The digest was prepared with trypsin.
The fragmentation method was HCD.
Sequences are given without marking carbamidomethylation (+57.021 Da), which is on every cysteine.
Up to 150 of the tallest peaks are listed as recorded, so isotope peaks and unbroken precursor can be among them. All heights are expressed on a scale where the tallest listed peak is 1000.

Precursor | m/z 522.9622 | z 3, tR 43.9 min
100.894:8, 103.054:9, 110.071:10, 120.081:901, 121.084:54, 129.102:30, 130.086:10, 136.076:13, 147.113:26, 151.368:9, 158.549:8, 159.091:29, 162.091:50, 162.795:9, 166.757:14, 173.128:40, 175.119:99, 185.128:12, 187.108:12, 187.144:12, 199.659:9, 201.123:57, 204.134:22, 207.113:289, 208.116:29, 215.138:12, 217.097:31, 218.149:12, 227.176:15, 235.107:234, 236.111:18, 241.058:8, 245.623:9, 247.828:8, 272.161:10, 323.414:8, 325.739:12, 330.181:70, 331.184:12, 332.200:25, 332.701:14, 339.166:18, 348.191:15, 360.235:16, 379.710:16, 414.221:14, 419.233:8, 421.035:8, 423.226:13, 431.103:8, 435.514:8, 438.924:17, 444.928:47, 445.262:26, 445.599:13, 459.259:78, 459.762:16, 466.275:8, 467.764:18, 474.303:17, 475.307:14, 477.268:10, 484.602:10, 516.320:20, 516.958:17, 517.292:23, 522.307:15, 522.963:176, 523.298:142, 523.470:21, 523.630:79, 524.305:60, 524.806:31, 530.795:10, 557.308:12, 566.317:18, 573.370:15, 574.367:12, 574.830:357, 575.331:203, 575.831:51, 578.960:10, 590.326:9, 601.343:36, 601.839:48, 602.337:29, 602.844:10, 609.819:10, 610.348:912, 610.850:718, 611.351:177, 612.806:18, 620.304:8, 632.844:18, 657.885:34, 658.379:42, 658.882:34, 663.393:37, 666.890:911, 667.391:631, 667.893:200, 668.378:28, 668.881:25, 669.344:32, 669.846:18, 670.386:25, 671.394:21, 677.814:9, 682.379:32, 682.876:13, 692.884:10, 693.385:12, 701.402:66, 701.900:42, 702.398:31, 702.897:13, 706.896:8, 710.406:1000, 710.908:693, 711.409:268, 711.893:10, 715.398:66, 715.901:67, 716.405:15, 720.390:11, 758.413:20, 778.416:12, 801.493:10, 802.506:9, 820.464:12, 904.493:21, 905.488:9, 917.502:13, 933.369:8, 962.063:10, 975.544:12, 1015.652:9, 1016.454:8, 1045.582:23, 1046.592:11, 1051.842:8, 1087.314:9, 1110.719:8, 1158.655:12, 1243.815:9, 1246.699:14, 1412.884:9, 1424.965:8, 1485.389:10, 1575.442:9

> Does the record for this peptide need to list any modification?
No, none.

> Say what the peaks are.
120.08 F immonium, 121.08 F immonium iso1, 173.13 internal-SI-CO, 175.12 y1, 185.13 internal-IA, 187.14 internal-TL-CO, 201.12 internal-SI, 207.11 a2, 208.12 a2 iso1, 215.14 internal-TL, 217.10 b2-H2O, 235.11 b2, 236.11 b2 iso1, 272.16 internal-SIA, 330.18 b3-H2O, 331.18 b3-H2O iso1, 332.20 y6²⁺, 332.70 y6²⁺ iso1, 348.19 b3, 360.24 y3, 419.23 b4, 444.93 y12³⁺, 445.26 y12³⁺ iso1, 445.60 y12³⁺ iso2, 467.76 y8²⁺, 516.32 y5, 516.96 parent-H2O³⁺, 517.29 parent-NH3³⁺, 522.96 parent³⁺, 523.30 parent³⁺ iso1, 523.63 parent³⁺ iso2, 566.32 y10-NH3²⁺, 574.83 y10²⁺, 575.33 y10²⁺ iso1, 575.83 y10²⁺ iso2, 601.34 y11-H2O²⁺, 601.84 y11-NH3²⁺, 602.34 y11-NH3²⁺ iso1, 602.84 y11-NH3²⁺ iso2, 610.35 y11²⁺, 610.85 y11²⁺ iso1, 611.35 y11²⁺ iso2, 632.84 b12²⁺, 657.89 y12-H2O²⁺, 658.38 y12-NH3²⁺, 658.88 y12-NH3²⁺ iso1, 663.39 y6, 666.89 y12²⁺, 667.39 y12²⁺ iso1, 667.89 y12²⁺ iso2, 701.40 y13-H2O²⁺, 701.90 y13-H2O²⁺ iso1, 702.40 y13-H2O²⁺ iso2, 702.90 y13-H2O²⁺ iso3, 710.41 y13²⁺, 710.91 y13²⁺ iso1, 711.41 y13²⁺ iso2, 778.42 y7, 904.49 b8, 905.49 b8 iso1, 917.50 y8-NH3

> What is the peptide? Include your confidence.
FSIATLRDFGVGKR - very strong